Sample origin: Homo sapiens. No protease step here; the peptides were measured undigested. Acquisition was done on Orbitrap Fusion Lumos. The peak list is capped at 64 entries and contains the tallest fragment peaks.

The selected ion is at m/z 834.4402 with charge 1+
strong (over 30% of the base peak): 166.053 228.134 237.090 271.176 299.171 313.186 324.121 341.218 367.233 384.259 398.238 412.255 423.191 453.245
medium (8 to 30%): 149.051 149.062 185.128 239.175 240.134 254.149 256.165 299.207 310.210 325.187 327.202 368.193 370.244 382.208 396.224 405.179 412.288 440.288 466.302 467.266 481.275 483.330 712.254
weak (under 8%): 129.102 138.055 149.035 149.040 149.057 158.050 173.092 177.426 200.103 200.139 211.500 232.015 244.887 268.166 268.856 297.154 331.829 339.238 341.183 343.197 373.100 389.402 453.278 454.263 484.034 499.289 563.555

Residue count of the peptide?
9 amino acid residues.

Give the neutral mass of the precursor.
833.433 Da, i.e. (m/z − 1.00728) × 1.

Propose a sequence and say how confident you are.
LAAGVVSAM(+15.99) (confidence 99%)

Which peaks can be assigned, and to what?
166.053 -> y1 | 237.090 -> y2 | 324.121 -> y3 | 423.191 -> y4 | 185.128 -> b2 | 256.165 -> b3 | 313.186 -> b4 | 412.255 -> b5 | 173.092 -> y2-CH4SO | 405.179 -> y4-H2O | 384.259 -> a5 | 200.103 -> int AAG | 228.134 -> int AGV | 299.171 -> int AAGV | 327.202 -> int AGVV | 343.197 -> int GVVS

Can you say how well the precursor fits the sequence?
Error in ppm: +1.5 (calculated m/z 834.4390).

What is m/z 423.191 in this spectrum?
The ion y4 accounts for m/z 423.191: the last 4 residues (VSAM), charge 1+.

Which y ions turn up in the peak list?
y1, y2, y3 and y4.